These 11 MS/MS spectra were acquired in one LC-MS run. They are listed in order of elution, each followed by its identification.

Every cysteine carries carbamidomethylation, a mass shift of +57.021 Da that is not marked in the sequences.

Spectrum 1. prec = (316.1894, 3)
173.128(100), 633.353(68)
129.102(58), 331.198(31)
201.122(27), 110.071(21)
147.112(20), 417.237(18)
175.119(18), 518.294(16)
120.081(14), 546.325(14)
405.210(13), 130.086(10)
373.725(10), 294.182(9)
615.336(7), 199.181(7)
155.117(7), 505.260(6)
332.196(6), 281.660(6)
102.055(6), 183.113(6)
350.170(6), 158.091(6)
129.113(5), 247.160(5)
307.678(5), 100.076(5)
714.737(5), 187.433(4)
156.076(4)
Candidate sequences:
- LSLSSKPSK | 99%
Explained intensity: 68%
Observed mass: 945.546 Da
Interpreted peaks: y1-H2O = 129.102, y1-NH3 = 130.086, y1 = 147.112, a2 = 173.128, b2-H2O = 183.113, b2 = 201.122, y3 = 331.198, y7^2 = 373.725, y8^2 = 417.237, y5 = 546.325, y6-H2O = 615.336, y6 = 633.353

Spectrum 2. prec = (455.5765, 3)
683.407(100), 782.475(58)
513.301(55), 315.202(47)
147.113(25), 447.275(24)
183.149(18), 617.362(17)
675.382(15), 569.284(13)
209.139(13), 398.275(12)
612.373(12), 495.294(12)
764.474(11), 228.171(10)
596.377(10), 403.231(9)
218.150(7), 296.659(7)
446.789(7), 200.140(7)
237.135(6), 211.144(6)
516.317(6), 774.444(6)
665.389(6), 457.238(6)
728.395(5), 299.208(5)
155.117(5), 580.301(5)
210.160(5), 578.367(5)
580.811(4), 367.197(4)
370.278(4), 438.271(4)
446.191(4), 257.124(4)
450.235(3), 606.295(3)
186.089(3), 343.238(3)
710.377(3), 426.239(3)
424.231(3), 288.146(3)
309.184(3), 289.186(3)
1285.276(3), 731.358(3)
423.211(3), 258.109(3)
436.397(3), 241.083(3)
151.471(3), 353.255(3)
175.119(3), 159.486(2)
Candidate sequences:
- AKQEYQTLNAAK | 90%
Explained intensity: 14%
Observed mass: 1363.708 Da
Interpreted peaks: y1 = 147.113, b2 = 200.140, y2 = 218.150, y3 = 289.186, y6^2 = 309.184, y4 = 403.231, b4 = 457.238, y5 = 516.317, y6 = 617.362, y7-NH3 = 728.395
Further peaks fit a co-eluting peptide: KVAVPTPAK (2+), giving b2 = 228.171, b3 = 299.208, y3 = 315.202, b4 = 398.275, y5 = 513.301, b6 = 596.377, y6 = 612.373, y7 = 683.407, y8 = 782.475

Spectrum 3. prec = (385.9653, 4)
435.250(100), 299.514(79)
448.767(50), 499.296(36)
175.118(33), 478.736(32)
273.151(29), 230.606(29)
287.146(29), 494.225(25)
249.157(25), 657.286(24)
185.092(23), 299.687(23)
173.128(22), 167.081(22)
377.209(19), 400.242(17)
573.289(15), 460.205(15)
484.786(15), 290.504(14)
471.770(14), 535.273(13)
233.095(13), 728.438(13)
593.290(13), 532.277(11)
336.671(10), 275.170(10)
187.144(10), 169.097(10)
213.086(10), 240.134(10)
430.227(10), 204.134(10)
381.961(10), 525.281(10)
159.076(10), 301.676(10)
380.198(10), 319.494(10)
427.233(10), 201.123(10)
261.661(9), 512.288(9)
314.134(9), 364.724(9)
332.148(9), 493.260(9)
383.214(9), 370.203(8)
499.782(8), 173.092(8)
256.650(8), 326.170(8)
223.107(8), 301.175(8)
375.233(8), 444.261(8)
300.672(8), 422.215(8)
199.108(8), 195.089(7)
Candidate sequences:
- HGHQLVPSASVRPR | 90%
Explained intensity: 25%
Observed mass: 1539.832 Da
Interpreted peaks: y1 = 175.118, b2 = 195.089, b4^2 = 230.606, b5^2 = 287.146, y8^3 = 290.504, b3-H2O = 314.134, b3 = 332.148, y8^2 = 435.250, b4 = 460.205, y9^2 = 484.786, b5 = 573.289

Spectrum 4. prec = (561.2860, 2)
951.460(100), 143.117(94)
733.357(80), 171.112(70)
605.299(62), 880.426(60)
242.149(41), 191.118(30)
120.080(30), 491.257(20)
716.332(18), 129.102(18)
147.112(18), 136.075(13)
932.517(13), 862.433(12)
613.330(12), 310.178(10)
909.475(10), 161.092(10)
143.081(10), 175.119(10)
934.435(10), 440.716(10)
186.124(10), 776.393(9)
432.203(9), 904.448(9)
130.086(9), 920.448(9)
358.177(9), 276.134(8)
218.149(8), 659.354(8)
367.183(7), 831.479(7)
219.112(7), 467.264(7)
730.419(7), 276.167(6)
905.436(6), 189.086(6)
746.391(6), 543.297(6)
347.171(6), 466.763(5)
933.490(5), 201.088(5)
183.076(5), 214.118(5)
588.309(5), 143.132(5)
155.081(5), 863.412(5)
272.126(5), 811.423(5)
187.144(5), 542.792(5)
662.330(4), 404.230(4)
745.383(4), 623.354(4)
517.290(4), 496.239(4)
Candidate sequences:
- AVAFQNSQTR | 99%
Explained intensity: 68%
Observed mass: 1120.557 Da
Interpreted peaks: F immonium = 120.080, a2 = 143.117, b2 = 171.112, y1 = 175.119, int AF-CO = 191.118, int AF = 219.112, b3 = 242.149, int FQ = 276.134, y2 = 276.167, int AFQ = 347.171, y6-H2O^2 = 358.177, y6^2 = 367.183, y7-NH3^2 = 432.203, y7^2 = 440.716, y4 = 491.257, y5 = 605.299, y6-NH3 = 716.332, y6 = 733.357, y7 = 880.426, y8-NH3 = 934.435, y8 = 951.460

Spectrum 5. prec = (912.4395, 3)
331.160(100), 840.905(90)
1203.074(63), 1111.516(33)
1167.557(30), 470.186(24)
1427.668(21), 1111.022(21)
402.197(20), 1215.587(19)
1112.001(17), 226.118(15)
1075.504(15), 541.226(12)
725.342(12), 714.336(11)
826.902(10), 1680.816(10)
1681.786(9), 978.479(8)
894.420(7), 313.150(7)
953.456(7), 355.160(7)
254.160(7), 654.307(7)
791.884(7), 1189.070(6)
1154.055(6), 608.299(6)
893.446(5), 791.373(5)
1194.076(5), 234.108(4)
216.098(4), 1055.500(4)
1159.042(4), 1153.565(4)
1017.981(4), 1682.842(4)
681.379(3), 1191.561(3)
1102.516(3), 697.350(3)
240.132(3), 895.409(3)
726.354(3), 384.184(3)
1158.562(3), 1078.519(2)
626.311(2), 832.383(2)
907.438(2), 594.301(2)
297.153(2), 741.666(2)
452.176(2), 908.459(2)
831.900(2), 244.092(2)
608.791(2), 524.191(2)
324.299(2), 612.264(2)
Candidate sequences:
- RPAAPSTPDNAHPDPGVPQEDALAPAGS | 99%
Explained intensity: 83%
Observed mass: 2734.297 Da
Interpreted peaks: y3-H2O = 216.098, int PQ = 226.118, y3 = 234.108, int PAA = 240.132, b2 = 254.160, int APAG = 297.153, y4-H2O = 313.150, y4 = 331.160, int PQE = 355.160, y5-H2O = 384.184, y5 = 402.197, int PQED = 470.186, int PQEDA = 541.226, b12^2 = 608.299, int PSTPDN = 612.264, int PQEDAL = 654.307, b7 = 681.379, b14^2 = 714.336, b16^2 = 791.373, b17-H2O^2 = 831.900, b17-NH3^2 = 832.383, b17^2 = 840.905, b9 = 893.446, b19^2 = 953.456, b20^2 = 1017.981, y11 = 1055.500, b21^2 = 1075.504, b11 = 1078.519, b22-NH3^2 = 1102.516, b22^2 = 1111.022, b22^2 M+1 = 1111.516, b23-H2O^2 = 1158.562, b23-NH3^2 = 1159.042, b23^2 = 1167.557, b24-H2O^2 = 1194.076, b24^2 = 1203.074, b12 = 1215.587, b14 = 1427.668, b17 = 1680.816

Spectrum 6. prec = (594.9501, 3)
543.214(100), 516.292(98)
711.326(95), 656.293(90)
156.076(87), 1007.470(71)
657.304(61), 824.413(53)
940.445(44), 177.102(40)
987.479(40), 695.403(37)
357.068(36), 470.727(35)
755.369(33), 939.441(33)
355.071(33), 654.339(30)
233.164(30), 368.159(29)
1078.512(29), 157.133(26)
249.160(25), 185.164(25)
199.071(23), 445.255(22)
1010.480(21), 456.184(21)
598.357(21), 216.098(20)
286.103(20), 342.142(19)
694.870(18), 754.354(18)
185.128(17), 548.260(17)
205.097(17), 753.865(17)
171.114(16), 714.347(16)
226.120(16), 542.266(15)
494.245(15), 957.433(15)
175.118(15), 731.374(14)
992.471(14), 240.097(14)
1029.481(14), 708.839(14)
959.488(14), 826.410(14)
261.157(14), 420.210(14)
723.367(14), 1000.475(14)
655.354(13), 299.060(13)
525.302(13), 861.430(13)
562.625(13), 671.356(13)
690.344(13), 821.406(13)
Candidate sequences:
- LPATAAESESAVISNGEH | 98%
Explained intensity: 26%
Observed mass: 1781.828 Da
Interpreted peaks: y1 = 156.076, y3 = 342.142, y4 = 456.184, b6 = 525.302, y5 = 543.214, b7 = 654.339, y6 = 656.293, b8-H2O = 723.367, y7 = 755.369, y8 = 826.410, b10-H2O = 939.441, b11-H2O = 1010.480

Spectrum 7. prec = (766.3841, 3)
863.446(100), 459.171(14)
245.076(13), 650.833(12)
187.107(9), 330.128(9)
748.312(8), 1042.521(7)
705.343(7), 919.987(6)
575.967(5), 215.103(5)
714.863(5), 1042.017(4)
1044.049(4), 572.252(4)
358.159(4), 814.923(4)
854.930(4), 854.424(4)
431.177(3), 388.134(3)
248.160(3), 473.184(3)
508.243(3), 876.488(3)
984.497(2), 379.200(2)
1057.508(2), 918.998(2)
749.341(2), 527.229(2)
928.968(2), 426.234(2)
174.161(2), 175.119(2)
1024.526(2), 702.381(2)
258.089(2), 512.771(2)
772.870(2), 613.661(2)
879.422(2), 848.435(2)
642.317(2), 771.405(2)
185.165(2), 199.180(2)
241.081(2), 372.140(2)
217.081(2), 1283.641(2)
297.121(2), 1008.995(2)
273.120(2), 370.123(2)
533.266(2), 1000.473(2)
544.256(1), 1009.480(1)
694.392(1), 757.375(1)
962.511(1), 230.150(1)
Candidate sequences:
- DVDELPSLQPSVGSPSRPSSSR | 90%
Explained intensity: 69%
Observed mass: 2296.130 Da
Interpreted peaks: y1 = 175.119, a2 = 187.107, b2 = 215.103, int DE-CO = 217.081, int DE = 245.076, b3 = 330.128, int DEL = 358.159, int PSLQ = 426.234, a4 = 431.177, b4 = 459.171, y5 = 533.266, b5 = 572.252, y13-NH3^2 = 642.317, y13^2 = 650.833, y14^2 = 714.863, y15^2 = 771.405, y16^2 = 814.923, y17-NH3^2 = 854.930, y17^2 = 863.446, y18^2 = 919.987, y19^2 = 984.497, y10-NH3 = 1000.473, y20^2 = 1042.017, y20^2 M+1 = 1042.521, y13-NH3 = 1283.641

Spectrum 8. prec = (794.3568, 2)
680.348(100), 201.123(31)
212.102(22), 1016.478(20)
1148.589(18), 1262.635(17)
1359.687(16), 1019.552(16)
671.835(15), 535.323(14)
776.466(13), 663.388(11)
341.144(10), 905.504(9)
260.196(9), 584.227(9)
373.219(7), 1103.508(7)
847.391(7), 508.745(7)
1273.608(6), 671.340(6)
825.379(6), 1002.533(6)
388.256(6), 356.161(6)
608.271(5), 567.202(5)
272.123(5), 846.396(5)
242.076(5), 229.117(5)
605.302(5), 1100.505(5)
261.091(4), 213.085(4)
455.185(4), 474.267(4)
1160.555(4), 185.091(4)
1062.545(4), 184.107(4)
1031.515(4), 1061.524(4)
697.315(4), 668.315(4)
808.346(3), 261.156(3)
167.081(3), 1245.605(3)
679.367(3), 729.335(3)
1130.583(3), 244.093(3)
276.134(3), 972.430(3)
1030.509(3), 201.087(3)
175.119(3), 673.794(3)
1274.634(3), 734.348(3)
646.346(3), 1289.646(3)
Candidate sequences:
- (-17.03)-QLMESPANEMTPTR | 90%
Explained intensity: 13%
Observed mass: 1586.699 Da
Interpreted peaks: y1 = 175.119, b3 = 356.161, y3 = 373.219, y4 = 474.267, y9^2 = 508.745, y5 = 605.302, y11-NH3^2 = 608.271, y12-NH3^2 = 673.794, y6 = 734.348, y9 = 1016.478, y10 = 1103.508
Further peaks fit a co-eluting peptide: DIPNENELQFQIK (2+), giving b2 = 229.117, y2 = 260.196, y3 = 388.256, y4 = 535.323, y6 = 776.466, y7 = 905.504, y8 = 1019.552, y9 = 1148.589, y10 = 1262.635, y11 = 1359.687

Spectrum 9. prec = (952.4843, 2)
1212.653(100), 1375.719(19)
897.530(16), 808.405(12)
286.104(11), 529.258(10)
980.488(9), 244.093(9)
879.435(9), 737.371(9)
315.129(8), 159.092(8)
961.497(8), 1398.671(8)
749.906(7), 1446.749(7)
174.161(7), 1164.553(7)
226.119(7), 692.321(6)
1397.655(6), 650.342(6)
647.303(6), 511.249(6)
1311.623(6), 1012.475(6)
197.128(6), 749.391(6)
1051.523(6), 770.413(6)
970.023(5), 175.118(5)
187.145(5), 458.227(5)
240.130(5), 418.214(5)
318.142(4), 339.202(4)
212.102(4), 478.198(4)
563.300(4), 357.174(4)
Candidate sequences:
- TLNEAYPSMPVGIIGWR | 90%
Explained intensity: 56%
Observed mass: 1902.954 Da
Interpreted peaks: W immonium = 159.092, y1 = 175.118, a2 = 187.145, b2-H2O = 197.128, int NE = 244.093, int NEA = 315.129, int LNE = 357.174, y3 = 418.214, b4 = 458.227, b5-H2O = 511.249, b5 = 529.258, b6 = 692.321, y8 = 897.530, y11 = 1212.653, y12 = 1375.719, y13 = 1446.749

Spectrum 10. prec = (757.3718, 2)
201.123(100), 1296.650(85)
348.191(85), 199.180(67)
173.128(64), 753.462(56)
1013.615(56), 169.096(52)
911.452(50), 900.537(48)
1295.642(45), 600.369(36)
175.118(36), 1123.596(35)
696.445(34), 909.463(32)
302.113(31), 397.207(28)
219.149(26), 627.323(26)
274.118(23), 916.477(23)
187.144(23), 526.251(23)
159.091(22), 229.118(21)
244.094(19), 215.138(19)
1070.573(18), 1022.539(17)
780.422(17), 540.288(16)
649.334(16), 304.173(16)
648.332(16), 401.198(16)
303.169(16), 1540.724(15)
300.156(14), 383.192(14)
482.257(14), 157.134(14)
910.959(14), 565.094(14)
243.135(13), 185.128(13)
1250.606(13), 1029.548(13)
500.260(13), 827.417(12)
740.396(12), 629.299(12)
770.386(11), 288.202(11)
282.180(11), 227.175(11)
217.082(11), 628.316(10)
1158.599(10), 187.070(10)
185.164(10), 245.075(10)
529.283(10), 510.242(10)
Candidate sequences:
- DAGFTLEDIYTLR | 90%
Explained intensity: 12%
Observed mass: 1512.729 Da
Interpreted peaks: y1 = 175.118, b2 = 187.070, b3 = 244.094, y2 = 288.202, y10-NH3^2 = 627.323, y6 = 780.422, y7 = 909.463, y8 = 1022.539, y9 = 1123.596
Further peaks fit a co-eluting peptide: ALDTVLFGPPLLTR (2+), giving b2 = 185.128, b3 = 300.156, b4 = 401.198, y7 = 753.462, y9 = 1013.615

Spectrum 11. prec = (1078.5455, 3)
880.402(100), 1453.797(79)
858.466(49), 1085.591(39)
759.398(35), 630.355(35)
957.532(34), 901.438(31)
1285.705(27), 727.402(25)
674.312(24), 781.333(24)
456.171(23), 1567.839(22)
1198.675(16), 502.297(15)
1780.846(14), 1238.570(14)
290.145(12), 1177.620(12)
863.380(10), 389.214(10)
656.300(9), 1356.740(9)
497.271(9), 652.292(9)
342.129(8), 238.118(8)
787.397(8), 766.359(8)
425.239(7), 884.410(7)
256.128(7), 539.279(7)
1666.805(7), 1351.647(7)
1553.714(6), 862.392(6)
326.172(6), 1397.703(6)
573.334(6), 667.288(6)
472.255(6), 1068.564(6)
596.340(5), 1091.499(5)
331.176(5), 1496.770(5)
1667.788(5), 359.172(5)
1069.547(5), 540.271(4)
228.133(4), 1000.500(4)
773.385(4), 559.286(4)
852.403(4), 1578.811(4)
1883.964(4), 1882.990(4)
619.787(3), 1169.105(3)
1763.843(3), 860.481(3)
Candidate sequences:
- NPEDPVEVPGGFLSDLNPASLQVVEGALVDR | 99%
Explained intensity: 83%
Observed mass: 3232.615 Da
Interpreted peaks: int LN = 228.133, int PAS-H2O = 238.118, int PAS = 256.128, y2 = 290.145, int PVE = 326.172, int PED = 342.129, int PGGF = 359.172, y3 = 389.214, int PVEV = 425.239, b4 = 456.171, int PGGFL = 472.255, int PASLQ = 497.271, y4 = 502.297, int PGGFLS = 559.286, y5 = 573.334, int PASLQV = 596.340, y6 = 630.355, b6 = 652.292, int PEDPVE = 667.288, y14^2 = 727.402, y7 = 759.398, b7 = 781.333, a8 = 852.403, y8 = 858.466, b8-H2O = 862.392, b8-NH3 = 863.380, b8 = 880.402, y9 = 957.532, y10-NH3 = 1068.564, y10 = 1085.591, b11 = 1091.499, y23-NH3^2 = 1169.105, y23^2 = 1177.620, y11 = 1198.675, b12 = 1238.570, y12 = 1285.705, b13 = 1351.647, y13 = 1356.740, y14 = 1453.797, b15 = 1553.714, y15 = 1567.839, b16 = 1666.805, b17 = 1780.846, y18 = 1882.990

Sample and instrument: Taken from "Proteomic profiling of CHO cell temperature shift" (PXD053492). The biological source of the sample is Cricetulus griseus. The sample: strain: CHO-K1 (monoclonal antibody producing); material: cells; medium: SFM-II; treatment: temperature shift to 31 °C. Digestion was done with trypsin. Fragmentation: HCD; instrument: Orbitrap Eclipse.